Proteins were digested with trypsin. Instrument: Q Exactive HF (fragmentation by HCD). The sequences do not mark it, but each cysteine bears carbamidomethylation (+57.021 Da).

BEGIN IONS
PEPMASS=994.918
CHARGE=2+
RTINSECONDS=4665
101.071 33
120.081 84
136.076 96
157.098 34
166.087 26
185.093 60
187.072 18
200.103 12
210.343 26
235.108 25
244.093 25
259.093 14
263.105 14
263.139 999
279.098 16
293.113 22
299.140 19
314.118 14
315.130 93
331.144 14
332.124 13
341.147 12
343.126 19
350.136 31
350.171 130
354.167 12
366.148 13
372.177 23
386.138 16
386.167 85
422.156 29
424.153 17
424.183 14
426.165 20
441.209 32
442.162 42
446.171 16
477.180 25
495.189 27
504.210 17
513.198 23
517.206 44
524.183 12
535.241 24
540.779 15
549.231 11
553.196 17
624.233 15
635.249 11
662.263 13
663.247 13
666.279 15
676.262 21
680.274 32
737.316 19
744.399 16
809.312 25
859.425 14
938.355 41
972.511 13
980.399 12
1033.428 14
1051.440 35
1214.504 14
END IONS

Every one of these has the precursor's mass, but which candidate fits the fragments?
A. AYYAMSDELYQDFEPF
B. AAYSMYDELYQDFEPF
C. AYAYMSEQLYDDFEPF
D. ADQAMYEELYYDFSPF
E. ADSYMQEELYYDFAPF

The answer is ADQAMYEELYYDFSPF, option D.

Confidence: 0.99
Ion assignments: imm. Q 101.071, imm. F 120.081, imm. Y 136.076, internal SP-CO 157.098, y1 166.087, internal SP 185.093, b2 187.072, internal QA 200.103, internal FS 235.108, internal DQ 244.093, internal EE 259.093, internal DF 263.105, y2 263.139, internal YD 279.098, internal YE 293.113, b3 315.130, internal QAM 331.144, internal DFS-H2O 332.124, internal DFS 350.136, y3 350.171, internal EEL-H2O 354.167, internal AMY 366.148, internal EEL 372.177, b4 386.167, internal YEE 422.156, internal MYE 424.153, internal YDF 426.165, internal YYD 442.162, internal DQAM 446.171, internal AMYE 495.189, internal YDFS 513.198, b5 517.206, internal YEEL 535.241, internal MYEE 553.196, b6-H2O 662.263, b6-NH3 663.247, b6 680.274, b7 809.312, b8 938.355, b9-H2O 1033.428, b9 1051.440, b10 1214.504